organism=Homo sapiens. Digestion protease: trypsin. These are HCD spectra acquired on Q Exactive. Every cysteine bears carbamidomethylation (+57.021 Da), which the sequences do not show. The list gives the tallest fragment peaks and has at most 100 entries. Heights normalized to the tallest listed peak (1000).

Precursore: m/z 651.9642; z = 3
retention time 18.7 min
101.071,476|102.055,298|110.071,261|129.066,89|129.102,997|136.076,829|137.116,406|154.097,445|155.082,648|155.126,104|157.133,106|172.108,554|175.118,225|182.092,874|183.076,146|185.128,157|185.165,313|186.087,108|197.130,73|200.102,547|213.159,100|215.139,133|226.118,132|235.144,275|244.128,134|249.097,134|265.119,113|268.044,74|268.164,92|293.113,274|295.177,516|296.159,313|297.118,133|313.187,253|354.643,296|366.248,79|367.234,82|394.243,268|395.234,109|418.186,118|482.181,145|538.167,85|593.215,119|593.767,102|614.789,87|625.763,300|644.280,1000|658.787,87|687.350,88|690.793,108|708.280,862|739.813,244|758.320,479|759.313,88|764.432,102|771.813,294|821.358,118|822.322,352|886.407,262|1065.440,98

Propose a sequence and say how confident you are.
QAIVYEGQDKNPEM(+15.99)CR (prob. 99%)

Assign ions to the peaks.
101.071 (a1); 102.055 (imm(E)); 136.076 (imm(Y)); 157.133 (internal-AI-CO); 172.108 (a2); 175.118 (y1); 182.092 (b2-H2O); 183.076 (b2-NH3); 185.128 (internal-AI); 185.165 (internal-IV-CO); 186.087 (internal-GQ); 200.102 (b2); 213.159 (internal-IV); 244.128 (internal-DK); 265.119 (internal-YE-CO); 293.113 (internal-YE); 295.177 (b3-H2O); 296.159 (b3-NH3); 313.187 (b3); 354.643 (y5 2+); 394.243 (b4-H2O); 418.186 (y3-CH4SO); 482.181 (y3); 593.215 (y4-H2O); 593.767 (y10-CH4SO 2+); 625.763 (y10 2+); 644.280 (y5-CH4SO); 708.280 (y5); 739.813 (y12-CH4SO 2+); 758.320 (y6-CH4SO); 771.813 (y12 2+); 821.358 (y13 2+); 822.322 (y6); 1065.440 (y8)